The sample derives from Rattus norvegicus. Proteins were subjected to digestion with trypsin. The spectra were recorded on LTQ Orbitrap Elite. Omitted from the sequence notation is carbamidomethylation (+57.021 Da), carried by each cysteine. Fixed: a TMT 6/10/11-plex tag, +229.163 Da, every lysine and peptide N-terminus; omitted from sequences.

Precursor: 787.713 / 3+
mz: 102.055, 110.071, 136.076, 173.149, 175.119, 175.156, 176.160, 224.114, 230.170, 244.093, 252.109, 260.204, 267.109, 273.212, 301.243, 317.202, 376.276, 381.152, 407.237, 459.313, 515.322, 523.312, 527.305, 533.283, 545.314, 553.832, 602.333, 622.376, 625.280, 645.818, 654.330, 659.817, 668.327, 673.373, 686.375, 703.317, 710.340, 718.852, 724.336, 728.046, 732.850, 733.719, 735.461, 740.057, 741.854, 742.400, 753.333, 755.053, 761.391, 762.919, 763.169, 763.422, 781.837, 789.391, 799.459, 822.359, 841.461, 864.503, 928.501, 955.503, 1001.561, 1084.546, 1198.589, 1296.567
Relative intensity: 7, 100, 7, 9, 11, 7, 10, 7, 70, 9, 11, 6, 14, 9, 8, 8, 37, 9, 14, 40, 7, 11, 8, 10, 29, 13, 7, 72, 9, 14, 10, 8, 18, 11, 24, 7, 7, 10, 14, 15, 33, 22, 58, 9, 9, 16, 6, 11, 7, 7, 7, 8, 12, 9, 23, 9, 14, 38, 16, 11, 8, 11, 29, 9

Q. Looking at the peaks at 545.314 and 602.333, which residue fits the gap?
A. The interval measures 57.019 and matches glycine (G), residue mass 57.021.

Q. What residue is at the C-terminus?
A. The residue is lysine (K).

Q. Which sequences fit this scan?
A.
#1 SLDGAS[Phospho]VNENHEIYM[Oxidation]K, 0.99

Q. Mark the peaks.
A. imm. E at 102.055; imm. H at 110.071; imm. Y at 136.076; NH-28 internal at 224.114; whole tag at 230.170; NE internal at 244.093; NH internal at 252.109; HE internal at 267.109; b(1) at 317.202; y(1) at 376.276; ENH internal at 381.152; y(2)-64 at 459.313; y(2) at 523.312; b(3)-18 at 527.305; y(6)(2+) at 533.283; b(3) at 545.314; b(4) at 602.333; y(3)-64 at 622.376; y(8)-18(2+) at 645.818; b(11)-98(2+) at 668.327; b(5) at 673.373; y(3) at 686.375; b(12)-98(2+) at 732.850; y(4)-64 at 735.461; b(6)-98 at 742.400; parent-98(3+) at 755.053; b(12)(2+) at 781.837; b(13)-98(2+) at 789.391; y(4) at 799.459; b(6)-18 at 822.359; b(7)-98 at 841.461; y(5)-64 at 864.503; y(5) at 928.501; b(8)-98 at 955.503; y(6)-64 at 1001.561; b(9)-98 at 1084.546; b(10)-98 at 1198.589; b(10) at 1296.567

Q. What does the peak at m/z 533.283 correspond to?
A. m/z 533.283 represents y(6)(2+), namely the last 6 residues (HEIYMK), charge 2+.

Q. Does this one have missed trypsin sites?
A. None were missed.